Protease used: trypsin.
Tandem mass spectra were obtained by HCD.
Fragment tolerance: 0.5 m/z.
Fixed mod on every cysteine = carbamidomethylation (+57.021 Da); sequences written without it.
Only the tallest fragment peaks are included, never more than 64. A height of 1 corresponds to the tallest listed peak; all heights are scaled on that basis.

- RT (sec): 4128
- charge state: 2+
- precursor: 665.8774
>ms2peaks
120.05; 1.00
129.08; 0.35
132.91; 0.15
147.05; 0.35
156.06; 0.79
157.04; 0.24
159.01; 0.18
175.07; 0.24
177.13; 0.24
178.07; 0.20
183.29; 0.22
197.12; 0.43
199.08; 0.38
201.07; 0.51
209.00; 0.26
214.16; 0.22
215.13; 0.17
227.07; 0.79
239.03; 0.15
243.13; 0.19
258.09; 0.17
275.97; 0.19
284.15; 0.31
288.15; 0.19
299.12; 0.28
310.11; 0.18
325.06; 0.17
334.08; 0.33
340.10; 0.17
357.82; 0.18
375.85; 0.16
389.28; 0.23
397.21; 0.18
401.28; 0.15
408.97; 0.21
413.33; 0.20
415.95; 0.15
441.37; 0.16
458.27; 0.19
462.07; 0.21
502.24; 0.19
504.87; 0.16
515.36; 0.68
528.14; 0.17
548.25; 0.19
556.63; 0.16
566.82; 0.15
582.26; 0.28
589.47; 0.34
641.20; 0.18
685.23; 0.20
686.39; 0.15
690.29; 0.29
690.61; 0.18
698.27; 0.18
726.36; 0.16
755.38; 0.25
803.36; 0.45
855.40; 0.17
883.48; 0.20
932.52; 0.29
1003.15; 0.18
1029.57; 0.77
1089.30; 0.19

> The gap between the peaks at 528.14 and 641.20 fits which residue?
The distance between the peaks is 113.06, which fits the residue mass of leucine or isoleucine (L/I), 113.08.

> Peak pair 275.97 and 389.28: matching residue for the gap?
A residue mass of 113.08, that of leucine or isoleucine (L/I), matches the observed gap of 113.31.

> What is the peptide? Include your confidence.
* LSTPELTSLLEK (prob. 99%)

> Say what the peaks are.
129.08: y1-H2O+ | 147.05: y1+ | 201.07: b2+ | 258.09: y2-H2O+ | 275.97: y2+ | 284.15: b3-H2O+ | 389.28: y3+ | 502.24: y4+ | 515.36: y9++ | 528.14: b5+ | 589.47: y5+ | 641.20: b6+ | 690.29: y6+ | 803.36: y7+ | 932.52: y8+ | 1029.57: y9+

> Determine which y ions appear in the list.
y1, y2, y3, y4, y5, y6, y7, y8 and y9.

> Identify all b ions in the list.
b2, b5 and b6.

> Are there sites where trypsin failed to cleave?
There are none.

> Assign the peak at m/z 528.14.
Ion: b5+. m/z: 528.14. Corresponds to the first 5 residues (LSTPE), charge 1+.